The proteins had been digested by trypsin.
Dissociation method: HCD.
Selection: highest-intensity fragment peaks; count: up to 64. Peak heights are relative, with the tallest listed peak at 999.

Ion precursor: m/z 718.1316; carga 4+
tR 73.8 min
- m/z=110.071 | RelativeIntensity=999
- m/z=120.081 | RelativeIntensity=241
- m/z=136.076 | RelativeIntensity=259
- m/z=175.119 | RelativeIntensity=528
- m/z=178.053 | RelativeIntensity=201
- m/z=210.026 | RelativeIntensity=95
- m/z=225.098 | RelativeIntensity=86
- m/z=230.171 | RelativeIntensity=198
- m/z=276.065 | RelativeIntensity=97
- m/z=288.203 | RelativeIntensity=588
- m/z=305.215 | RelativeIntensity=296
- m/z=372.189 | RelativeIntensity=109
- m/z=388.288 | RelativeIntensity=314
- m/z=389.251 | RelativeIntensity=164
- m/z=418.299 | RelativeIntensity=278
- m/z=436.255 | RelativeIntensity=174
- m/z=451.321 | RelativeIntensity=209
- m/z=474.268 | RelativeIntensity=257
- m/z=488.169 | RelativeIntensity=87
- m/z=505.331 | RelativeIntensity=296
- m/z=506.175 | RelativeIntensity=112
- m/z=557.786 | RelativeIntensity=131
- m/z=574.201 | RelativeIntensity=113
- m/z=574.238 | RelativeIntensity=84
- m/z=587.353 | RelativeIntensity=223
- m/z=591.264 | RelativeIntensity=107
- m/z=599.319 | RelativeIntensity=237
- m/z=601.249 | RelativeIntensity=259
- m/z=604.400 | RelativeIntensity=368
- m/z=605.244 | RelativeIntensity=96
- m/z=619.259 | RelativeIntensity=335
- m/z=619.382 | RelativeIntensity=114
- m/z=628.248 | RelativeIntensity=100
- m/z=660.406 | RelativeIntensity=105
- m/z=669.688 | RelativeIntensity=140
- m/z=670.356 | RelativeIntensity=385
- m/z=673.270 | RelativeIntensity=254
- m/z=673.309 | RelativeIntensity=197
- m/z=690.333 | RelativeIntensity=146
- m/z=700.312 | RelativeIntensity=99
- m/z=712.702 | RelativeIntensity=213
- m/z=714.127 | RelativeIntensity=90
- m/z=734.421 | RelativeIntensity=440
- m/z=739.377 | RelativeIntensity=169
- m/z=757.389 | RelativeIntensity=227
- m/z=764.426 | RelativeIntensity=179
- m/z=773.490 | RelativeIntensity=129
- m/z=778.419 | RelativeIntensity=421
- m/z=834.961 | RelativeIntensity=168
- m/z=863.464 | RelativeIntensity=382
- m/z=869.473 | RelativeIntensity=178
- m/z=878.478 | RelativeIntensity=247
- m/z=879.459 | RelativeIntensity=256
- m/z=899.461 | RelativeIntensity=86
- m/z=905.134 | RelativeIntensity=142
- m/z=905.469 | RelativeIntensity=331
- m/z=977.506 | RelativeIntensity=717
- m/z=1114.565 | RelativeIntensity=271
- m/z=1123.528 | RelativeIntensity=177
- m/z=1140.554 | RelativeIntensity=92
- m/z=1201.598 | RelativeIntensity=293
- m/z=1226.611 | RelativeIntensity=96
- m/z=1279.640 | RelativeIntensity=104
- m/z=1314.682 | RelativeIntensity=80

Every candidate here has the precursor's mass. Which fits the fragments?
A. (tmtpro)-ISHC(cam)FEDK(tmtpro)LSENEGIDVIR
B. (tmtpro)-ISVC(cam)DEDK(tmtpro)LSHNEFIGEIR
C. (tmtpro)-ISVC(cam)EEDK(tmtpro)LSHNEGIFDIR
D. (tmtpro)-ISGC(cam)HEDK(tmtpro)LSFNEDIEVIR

The peptide is (tmtpro)-ISVC(cam)DEDK(tmtpro)LSHNEFIGEIR (B).

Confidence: almost certain, 99%
Annotation:
110.071,immonium H
120.081,immonium F
175.119,y1
225.098,internal SH
276.065,internal C(cam)D
288.203,y2
305.215,tag ion
418.299,b1
474.268,y4
505.331,b2
557.786,y9^2
587.353,y5
604.400,b3
669.688,b12^3
712.702,b13^3
734.421,y6
764.426,b4
778.419,b8^2
834.961,b9^2
863.464,y7
869.473,b10-H2O^2
878.478,b10^2
879.459,b5
977.506,y8
1114.565,y9
1123.528,b7
1201.598,y10
1226.611,y18^2
1314.682,y11